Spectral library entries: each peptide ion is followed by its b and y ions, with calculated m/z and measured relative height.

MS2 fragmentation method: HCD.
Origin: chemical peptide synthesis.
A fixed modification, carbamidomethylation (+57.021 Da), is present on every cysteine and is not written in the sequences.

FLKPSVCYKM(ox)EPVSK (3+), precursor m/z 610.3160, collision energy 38
147.113 52 y1
234.145 100 y2
261.160 16 b2
333.213 7 y3
430.266 68 y4
499.255 3 y8^2
559.309 12 y5
579.270 19 y9^2
628.804 8 y10^2
672.320 7 y11^2
672.408 5 b6
700.341 3 b11^2
706.344 15 y6
720.847 39 y12^2
784.894 5 y13^2
834.439 14 y7
997.502 10 y8
1157.533 10 y9
1256.601 3 y10
1343.633 2 y11

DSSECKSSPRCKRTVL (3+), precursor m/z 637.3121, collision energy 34
203.066 16 b2
515.303 11 y8^2
558.819 14 y9^2
602.335 77 y10^2
666.382 45 y11^2
746.398 100 y12^2
810.919 69 y13^2
854.435 86 y14^2
897.951 9 y15^2

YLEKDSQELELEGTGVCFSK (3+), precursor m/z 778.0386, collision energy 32
147.113 8 y1
234.145 21 y2
277.155 28 b2
368.679 2 b6^2
381.213 21 y3
406.197 7 b3
432.709 2 b7^2
497.230 29 b8^2
534.292 3 b4
541.244 55 y4
553.772 12 b9^2
618.293 17 b10^2
640.312 12 y5
649.319 10 b5
697.334 40 y6
736.351 6 b6
798.381 21 y7
855.403 100 y8
864.410 16 b7
984.445 52 y9
993.452 58 b8
1097.530 25 y10
1106.536 17 b9
1226.572 12 y11
1235.579 37 b10
1339.656 3 y12
1348.663 4 b11